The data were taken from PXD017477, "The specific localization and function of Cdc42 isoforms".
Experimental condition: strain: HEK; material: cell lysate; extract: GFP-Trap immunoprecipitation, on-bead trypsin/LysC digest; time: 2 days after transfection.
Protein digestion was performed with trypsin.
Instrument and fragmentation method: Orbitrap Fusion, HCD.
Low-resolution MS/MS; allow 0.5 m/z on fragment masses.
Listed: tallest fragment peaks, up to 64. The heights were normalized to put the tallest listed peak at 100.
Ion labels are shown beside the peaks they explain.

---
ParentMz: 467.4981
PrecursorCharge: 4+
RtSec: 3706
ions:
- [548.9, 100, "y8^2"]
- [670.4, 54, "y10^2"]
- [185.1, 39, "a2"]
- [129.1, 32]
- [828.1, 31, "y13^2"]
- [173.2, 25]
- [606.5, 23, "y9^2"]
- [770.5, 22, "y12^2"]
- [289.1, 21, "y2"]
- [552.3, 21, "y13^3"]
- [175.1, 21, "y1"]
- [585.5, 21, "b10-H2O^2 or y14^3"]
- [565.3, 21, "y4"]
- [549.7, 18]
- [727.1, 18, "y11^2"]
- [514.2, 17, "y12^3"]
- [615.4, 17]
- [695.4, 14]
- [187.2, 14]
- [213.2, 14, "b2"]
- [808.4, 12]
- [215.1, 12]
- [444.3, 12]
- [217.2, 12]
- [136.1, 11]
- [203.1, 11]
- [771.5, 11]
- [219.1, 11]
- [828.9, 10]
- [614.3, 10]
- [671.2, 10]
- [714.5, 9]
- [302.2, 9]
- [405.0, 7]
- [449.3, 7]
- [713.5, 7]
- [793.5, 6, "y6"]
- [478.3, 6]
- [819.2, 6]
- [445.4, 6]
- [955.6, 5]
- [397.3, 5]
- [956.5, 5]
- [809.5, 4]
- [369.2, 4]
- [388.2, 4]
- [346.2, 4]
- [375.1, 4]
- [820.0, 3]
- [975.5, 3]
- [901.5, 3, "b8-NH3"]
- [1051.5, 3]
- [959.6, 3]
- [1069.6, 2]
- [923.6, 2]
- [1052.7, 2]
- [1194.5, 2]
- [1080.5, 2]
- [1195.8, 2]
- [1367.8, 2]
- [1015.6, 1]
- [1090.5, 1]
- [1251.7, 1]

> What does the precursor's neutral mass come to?
It comes to 1865.963 Da, via (m/z − 1.00728) × 4.

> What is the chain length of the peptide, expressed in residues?
15 amino acid residues.

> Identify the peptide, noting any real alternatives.
- LVDSIKDFRLDFENR (99%)

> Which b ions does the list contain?
b2.

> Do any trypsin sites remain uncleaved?
The enzyme failed to cut after K6 and R9, giving a count of 2.

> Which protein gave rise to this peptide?
Cytoplasmic dynein 2 heavy chain 1 (DYNC2H1, Q8NCM8), residues 448 to 462.

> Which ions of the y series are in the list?
y1, y2, y4, y6, y8, y9, y10, y11, y12 and y13.